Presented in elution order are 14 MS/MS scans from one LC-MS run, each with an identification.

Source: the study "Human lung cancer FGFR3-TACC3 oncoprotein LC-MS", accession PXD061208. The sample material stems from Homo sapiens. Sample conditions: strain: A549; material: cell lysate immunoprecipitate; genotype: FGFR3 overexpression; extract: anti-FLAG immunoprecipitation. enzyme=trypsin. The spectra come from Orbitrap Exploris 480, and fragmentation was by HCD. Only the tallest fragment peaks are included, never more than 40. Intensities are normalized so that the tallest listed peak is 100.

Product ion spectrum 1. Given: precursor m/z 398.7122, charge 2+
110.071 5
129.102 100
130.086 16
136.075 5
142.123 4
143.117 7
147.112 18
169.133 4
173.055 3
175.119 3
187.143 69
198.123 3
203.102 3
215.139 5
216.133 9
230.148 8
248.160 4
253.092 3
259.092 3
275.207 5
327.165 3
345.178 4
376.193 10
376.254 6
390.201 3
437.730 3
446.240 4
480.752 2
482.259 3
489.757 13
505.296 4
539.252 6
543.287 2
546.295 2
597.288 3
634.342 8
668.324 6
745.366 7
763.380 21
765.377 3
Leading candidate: KADFSTK, 99%
Formula: C35H57N9O12 | Neutral mass: 795.410 Da
Peak identities: y1-H2O (129.10) | y1-NH3 (130.09) | y1 (147.11) | y2-H2O (230.15) | y2 (248.16) | p-NH3(2+) (390.20) | y4 (482.26) | y5 (597.29) | y6 (668.32)

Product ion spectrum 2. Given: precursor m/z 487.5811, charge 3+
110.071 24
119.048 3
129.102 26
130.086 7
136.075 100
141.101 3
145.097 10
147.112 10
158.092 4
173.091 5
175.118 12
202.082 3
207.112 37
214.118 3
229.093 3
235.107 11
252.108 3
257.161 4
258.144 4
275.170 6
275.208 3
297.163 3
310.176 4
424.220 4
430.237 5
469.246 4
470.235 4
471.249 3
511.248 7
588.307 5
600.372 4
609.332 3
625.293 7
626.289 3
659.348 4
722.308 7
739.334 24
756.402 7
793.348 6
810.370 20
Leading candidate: TAASSNGSGQPLDKK, 90%
Formula: C59H101N19O24 | Neutral mass: 1459.721 Da
Peak identities: y1-H2O (129.10) | y1-NH3 (130.09) | a2 (145.10) | y1 (147.11) | b2 (173.09) | y2 (275.21) | y5 (600.37)
Likely co-fragmented peptide: YANNSNYK (2+), giving b2 (235.11) | y2 (310.18) | y3 (424.22) | y4 (511.25) | y5 (625.29) | y6 (739.33) | y7 (810.37)

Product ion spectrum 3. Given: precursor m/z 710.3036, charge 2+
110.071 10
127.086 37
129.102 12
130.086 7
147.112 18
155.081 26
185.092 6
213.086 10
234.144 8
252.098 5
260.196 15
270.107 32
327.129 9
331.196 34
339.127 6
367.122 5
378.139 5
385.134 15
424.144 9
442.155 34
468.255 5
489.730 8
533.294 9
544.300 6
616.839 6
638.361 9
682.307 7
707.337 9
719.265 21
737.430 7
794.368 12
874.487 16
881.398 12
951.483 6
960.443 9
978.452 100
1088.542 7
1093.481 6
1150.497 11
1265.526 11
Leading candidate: GPDGDPSSC[+71.0371]GTDLK, 90%
Neutral mass: 1418.593 Da
Peak identities: a2 (127.09) | y1-H2O (129.10) | y1-NH3 (130.09) | y1 (147.11) | b2 (155.08) | PS internal (185.09) | PD internal (213.09) | b3-H2O (252.10) | y2 (260.20) | b3 (270.11) | b4 (327.13) | PDGD internal (385.13) | b5-H2O (424.14) | b5 (442.16) | y9(2+) (489.73) | y5 (533.29) | y6 (707.34) | y7 (794.37) | y8 (881.40) | y9-H2O (960.44) | y9 (978.45) | y10 (1093.48) | y11 (1150.50) | y12 (1265.53)

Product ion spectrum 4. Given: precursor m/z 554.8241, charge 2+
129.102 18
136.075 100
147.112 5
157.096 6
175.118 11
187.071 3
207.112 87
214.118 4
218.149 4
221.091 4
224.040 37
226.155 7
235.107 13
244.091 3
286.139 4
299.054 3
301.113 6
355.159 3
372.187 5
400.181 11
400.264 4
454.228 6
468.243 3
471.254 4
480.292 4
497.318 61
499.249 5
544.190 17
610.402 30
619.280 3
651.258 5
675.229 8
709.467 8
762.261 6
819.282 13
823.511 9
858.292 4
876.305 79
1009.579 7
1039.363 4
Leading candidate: VGENVLPPKR, 99%
Formula: C49H85N15O14 | Neutral mass: 1107.634 Da
Peak identities: a2 (129.10) | b2 (157.10) | y1 (175.12) | b3 (286.14) | GEN internal (301.11) | a4 (372.19) | b4 (400.18) | y3 (400.26) | a5 (471.25) | y4-NH3 (480.29) | y4 (497.32) | b5 (499.25) | y5 (610.40) | y6 (709.47) | y7 (823.51) | y9 (1009.58)

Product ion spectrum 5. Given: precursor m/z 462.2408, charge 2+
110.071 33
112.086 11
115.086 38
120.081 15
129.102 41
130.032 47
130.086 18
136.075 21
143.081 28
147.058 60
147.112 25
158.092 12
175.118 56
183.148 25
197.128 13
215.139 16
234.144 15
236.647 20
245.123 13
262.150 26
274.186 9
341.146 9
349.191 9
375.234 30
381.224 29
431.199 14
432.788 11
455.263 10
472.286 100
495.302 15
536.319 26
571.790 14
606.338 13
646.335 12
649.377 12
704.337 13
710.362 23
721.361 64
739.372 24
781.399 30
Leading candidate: AAAC[+71.0371]YVVR, 90%
Neutral mass: 922.467 Da
Peak identities: immonium R-NH3 (112.09) | a2 (115.09) | immonium Y (136.08) | b2 (143.08) | y1-NH3 (158.09) | y1 (175.12) | y2 (274.19) | y4 (536.32) | y5 (710.36) | y6 (781.40)

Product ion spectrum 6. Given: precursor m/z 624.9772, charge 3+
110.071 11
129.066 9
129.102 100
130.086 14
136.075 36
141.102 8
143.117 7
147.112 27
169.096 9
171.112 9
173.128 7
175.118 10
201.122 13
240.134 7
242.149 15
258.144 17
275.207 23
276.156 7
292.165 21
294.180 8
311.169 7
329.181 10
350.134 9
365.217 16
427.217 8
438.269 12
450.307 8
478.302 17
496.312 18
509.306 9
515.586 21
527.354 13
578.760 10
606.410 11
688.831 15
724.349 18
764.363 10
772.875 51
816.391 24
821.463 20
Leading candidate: AGLSPANC[+71.0371]QSDRVNLEK, 90%
Neutral mass: 1871.910 Da
Peak identities: b2 (129.07) | y1-H2O (129.10) | y1-NH3 (130.09) | y1 (147.11) | b3 (242.15) | y2-H2O (258.14) | y2 (276.16) | b4-H2O (311.17) | b4 (329.18) | y11(2+) (688.83) | y12(2+) (724.35) | y13-NH3(2+) (764.36) | y13(2+) (772.88) | y14(2+) (816.39)

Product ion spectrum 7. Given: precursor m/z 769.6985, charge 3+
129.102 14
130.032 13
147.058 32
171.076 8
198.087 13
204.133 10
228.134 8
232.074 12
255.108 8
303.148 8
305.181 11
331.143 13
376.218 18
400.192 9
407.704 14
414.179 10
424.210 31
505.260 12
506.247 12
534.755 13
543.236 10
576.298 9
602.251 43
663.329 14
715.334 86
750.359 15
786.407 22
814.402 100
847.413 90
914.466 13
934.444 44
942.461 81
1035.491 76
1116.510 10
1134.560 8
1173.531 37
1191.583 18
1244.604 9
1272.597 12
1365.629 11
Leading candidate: RQDSDLVQC[+71.0371]GVTSPSSAEATGK, 90%
Neutral mass: 2306.074 Da
Peak identities: y1-H2O (129.10) | y2 (204.13) | VQ internal (228.13) | C[+71.0371]G internal (232.07) | y3 (305.18) | C[+71.0371]GV internal (331.14) | y4 (376.22) | b3 (400.19) | b7(2+) (407.70) | y9(2+) (424.21) | y5 (505.26) | PSSAEA internal (543.24) | y6 (576.30) | b5 (602.25) | y7 (663.33) | b6 (715.33) | y8 (750.36) | a7 (786.41) | b7 (814.40) | y9 (847.41) | a8 (914.47) | y10 (934.44) | b8 (942.46) | y11 (1035.49) | b9 (1116.51) | y12 (1134.56) | b10 (1173.53) | y13 (1191.58) | a11 (1244.60) | b11 (1272.60) | y14 (1365.63)

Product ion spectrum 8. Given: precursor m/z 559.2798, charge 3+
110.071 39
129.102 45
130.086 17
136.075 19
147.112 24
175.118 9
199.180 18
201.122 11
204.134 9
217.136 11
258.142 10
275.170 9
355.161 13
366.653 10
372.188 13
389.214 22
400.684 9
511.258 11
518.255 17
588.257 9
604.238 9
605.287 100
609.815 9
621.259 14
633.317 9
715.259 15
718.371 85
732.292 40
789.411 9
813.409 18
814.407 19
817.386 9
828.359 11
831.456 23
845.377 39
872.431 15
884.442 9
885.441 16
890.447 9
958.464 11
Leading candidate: DKEC[+71.0371]GQLLISENQK, 90%
Neutral mass: 1674.818 Da
Peak identities: y1-H2O (129.10) | y1-NH3 (130.09) | y1 (147.11) | IS internal (201.12) | y2-NH3 (258.14) | y2 (275.17) | b3-H2O (355.16) | b6(2+) (366.65) | y3-NH3 (372.19) | y3 (389.21) | y4 (518.26) | y5-NH3 (588.26) | b5 (604.24) | y5 (605.29) | y6 (718.37) | b6 (732.29) | a7 (817.39) | b7-NH3 (828.36) | y7 (831.46) | b7 (845.38) | b8 (958.46)

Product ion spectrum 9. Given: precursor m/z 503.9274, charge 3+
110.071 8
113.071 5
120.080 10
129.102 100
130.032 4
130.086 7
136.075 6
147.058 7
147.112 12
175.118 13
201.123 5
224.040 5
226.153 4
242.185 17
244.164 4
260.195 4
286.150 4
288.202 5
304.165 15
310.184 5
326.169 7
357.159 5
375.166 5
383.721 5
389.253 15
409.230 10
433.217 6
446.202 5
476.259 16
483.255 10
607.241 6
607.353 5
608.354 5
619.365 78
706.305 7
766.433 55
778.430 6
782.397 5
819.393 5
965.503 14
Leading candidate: C[+71.0371]SLAVPQDEHVIK, 90%
Neutral mass: 1508.760 Da
Peak identities: immonium H (110.07) | y1-H2O (129.10) | y1-NH3 (130.09) | a1 (147.06) | y1 (147.11) | y2-H2O (242.19) | y2 (260.20) | b3-H2O (357.16) | b3 (375.17) | b4 (446.20) | y8(2+) (483.26) | y5-H2O (607.35) | y8 (965.50)

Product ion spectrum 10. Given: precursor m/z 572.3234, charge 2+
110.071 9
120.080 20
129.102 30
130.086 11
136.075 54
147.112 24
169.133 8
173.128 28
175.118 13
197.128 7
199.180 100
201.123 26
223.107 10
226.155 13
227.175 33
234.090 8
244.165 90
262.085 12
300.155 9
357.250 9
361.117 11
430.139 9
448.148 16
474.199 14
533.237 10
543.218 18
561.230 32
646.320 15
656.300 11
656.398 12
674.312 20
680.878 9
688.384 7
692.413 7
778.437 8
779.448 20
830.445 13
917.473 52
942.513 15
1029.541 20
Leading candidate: ILSC[+71.0371]GELIPK, 90%
Neutral mass: 1142.632 Da
Peak identities: y1-H2O (129.10) | y1-NH3 (130.09) | y1 (147.11) | LS-CO internal (173.13) | a2 (199.18) | LS internal (201.12) | y2-H2O (226.16) | b2 (227.18) | SC[+71.0371]-CO internal (234.09) | y2 (244.17) | SC[+71.0371] internal (262.09) | GEL internal (300.16) | y3 (357.25) | C[+71.0371]GE internal (361.12) | SC[+71.0371]GE internal (448.15) | C[+71.0371]GEL internal (474.20) | a6 (646.32) | b6-H2O (656.30) | y6 (656.40) | b6 (674.31) | y7 (830.45) | y8 (917.47)

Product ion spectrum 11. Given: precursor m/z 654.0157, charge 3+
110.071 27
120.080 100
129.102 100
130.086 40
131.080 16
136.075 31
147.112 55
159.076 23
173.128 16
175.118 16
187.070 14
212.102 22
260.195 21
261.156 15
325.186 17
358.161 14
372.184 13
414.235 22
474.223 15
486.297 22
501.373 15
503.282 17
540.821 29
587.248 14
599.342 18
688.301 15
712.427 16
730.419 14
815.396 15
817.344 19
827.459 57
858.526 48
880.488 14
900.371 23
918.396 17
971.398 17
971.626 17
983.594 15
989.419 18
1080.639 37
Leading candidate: SAQHYTETALDEIKLLK, 99%
Formula: C87H142N22O29 | Neutral mass: 1959.025 Da
Peak identities: immonium H (110.07) | y1-H2O (129.10) | y1-NH3 (130.09) | a2 (131.08) | immonium Y (136.08) | y1 (147.11) | b2 (159.08) | y2 (260.20) | LDE internal (358.16) | y4 (501.37) | b5 (587.25) | b6 (688.30) | b7 (817.34) | y7 (858.53) | b8-H2O (900.37) | b8 (918.40) | b9 (989.42)

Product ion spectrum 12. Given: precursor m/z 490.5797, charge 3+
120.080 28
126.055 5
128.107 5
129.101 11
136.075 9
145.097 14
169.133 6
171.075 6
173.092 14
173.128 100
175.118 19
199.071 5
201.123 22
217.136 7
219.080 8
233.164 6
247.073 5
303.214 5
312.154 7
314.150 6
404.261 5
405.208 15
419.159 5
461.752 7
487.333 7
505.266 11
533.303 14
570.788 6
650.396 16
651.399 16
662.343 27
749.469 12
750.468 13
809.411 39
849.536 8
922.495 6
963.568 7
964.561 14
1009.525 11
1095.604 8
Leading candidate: ESLMSLFEETKR, 99%
Formula: C63H104N16O22S | Neutral mass: 1468.717 Da
Peak identities: immonium F (120.08) | y1 (175.12) | b2-H2O (199.07) | y2 (303.21) | b3-H2O (312.15) | y3 (404.26) | y6(2+) (405.21) | y7(2+) (461.75) | y8(2+) (505.27) | y4 (533.30) | y9(2+) (570.79) | y5 (662.34) | y6 (809.41) | y7 (922.50) | y8 (1009.53)

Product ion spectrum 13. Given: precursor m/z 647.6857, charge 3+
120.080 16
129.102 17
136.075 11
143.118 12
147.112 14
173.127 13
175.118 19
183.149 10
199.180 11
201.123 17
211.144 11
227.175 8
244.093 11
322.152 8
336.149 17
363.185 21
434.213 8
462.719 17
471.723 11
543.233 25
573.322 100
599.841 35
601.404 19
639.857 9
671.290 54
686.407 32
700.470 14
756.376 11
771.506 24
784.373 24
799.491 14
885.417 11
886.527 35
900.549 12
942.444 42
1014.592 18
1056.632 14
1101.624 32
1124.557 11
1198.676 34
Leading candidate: C[+71.0371]RPDQLTGLSLLPLSEK, 90%
Neutral mass: 1940.035 Da
Peak identities: y1-H2O (129.10) | y1 (147.11) | LS-CO internal (173.13) | LP-CO internal (183.15) | LL-CO internal (199.18) | LS internal (201.12) | LP internal (211.14) | LL internal (227.18) | DQ internal (244.09) | b5(2+) (336.15) | y3 (363.19) | b7-H2O(2+) (434.21) | b8-H2O(2+) (462.72) | b8(2+) (471.72) | b4 (543.23) | y5 (573.32) | b5 (671.29) | y6 (686.41) | a6 (756.38) | b6 (784.37) | y7 (799.49) | b7 (885.42) | y8 (886.53) | b8 (942.44) | y10 (1056.63) | b10-H2O (1124.56)

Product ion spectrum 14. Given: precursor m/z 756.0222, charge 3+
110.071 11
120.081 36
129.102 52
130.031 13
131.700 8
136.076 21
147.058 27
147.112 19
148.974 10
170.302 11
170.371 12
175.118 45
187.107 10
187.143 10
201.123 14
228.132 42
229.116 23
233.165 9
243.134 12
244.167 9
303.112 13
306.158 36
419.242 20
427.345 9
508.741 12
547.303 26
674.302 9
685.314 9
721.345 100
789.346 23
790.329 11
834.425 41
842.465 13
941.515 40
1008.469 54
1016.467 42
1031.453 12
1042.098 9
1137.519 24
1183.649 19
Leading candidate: VQLKDMGEDLEC[+71.0371]LC[+71.0371]QIMR, 90%
Neutral mass: 2265.045 Da
Peak identities: y1 (175.12) | DL-CO internal (201.12) | b2 (228.13) | DL internal (229.12) | LE internal (243.13) | C[+71.0371]Q internal (303.11) | y2 (306.16) | y3 (419.24) | b9(2+) (508.74) | y4 (547.30) | y10-H2O(2+) (674.30) | y5 (721.35) | y6 (834.43) | y7 (1008.47) | b9 (1016.47) | y8 (1137.52)